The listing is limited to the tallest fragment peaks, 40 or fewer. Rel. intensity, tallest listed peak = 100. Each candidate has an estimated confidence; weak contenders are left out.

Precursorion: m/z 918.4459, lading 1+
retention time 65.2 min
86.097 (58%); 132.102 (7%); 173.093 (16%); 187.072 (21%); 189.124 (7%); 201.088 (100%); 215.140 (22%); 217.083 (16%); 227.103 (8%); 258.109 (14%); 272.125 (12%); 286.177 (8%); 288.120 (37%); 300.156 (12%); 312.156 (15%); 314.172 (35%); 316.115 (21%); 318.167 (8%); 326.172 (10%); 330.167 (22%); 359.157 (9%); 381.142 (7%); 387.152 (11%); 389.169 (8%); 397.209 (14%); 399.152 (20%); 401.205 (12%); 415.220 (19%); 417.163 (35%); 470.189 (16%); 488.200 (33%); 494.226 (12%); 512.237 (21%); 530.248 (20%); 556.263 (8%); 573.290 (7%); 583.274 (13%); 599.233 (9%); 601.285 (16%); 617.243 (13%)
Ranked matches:
- AEITDAEGL, 99%
Modified residues: none; Monoisotopic mass: 917.4342 Da; Bond coverage: 7 of 8; Observed mass: 917.439 Da; Residues the ladder does not order: A1-E2
Peak assignments: 86.10 (immonium L/I); 132.10 (y1+); 173.09 (a2+); 187.07 (int. DA); 189.12 (y2+); 201.09 (b2+); 215.14 (int. IT); 217.08 (int. TD); 258.11 (int. AEG); 286.18 (a3+); 288.12 (int. TDA); 300.16 (y3-H2O+); 312.16 (int. ITD-H2O); 314.17 (b3+); 316.12 (int. DAE); 318.17 (y3+); 330.17 (int. ITD); 397.21 (b4-H2O+); 401.21 (int. ITDA); 415.22 (b4+); 417.16 (int. TDAE); 512.24 (b5-H2O+); 530.25 (b5+); 573.29 (a6+); 583.27 (b6-H2O+); 601.29 (b6+)

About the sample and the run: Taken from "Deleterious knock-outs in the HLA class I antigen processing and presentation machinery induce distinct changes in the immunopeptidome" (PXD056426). The sample analysed here came from Homo sapiens. Experimental condition: strain: HAP1; material: cultured cells; extract: HLA class I immunopeptides (W6/32 immunoprecipitation). No protease step here; the peptides were measured undigested. Note that the data were acquired on Q Exactive HF with HCD fragmentation.